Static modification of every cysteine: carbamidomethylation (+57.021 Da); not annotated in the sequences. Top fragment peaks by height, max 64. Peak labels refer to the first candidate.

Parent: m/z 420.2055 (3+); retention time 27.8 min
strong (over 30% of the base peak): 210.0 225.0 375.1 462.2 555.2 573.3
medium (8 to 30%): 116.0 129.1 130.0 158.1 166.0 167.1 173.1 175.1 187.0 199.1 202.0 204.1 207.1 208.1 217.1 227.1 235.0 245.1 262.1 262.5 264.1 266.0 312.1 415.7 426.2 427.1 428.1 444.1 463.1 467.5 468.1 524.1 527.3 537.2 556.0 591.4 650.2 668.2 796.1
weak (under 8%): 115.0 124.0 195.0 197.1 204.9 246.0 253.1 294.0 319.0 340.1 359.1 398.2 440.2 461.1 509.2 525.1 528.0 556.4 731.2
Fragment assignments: 175.1 is y1 | 262.1 is y2 | 375.1 is y3 | 462.2 is y4 | 591.4 is y5 | 225.0 is b2 | 312.1 is b3 | 426.2 is b5 | 555.2 is b6 | 668.2 is b7 | 573.3 is y5-H2O | 207.1 is b2-H2O | 294.0 is b3-H2O | 197.1 is a2 | 398.2 is a5 | 463.1 is y4 isotope
Peptide call: SHSGGELESLSR [confident, 99%]
PTMs: none
Calculated mass: 1257.5949 Da
Error: -0.2 ppm
Observed mass: 1257.595 Da
Residues whose order the peaks leave open: S1-H2

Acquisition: Digestion enzyme: trypsin. Method used for fragmentation: HCD. Fragment tolerance: 0.5 m/z.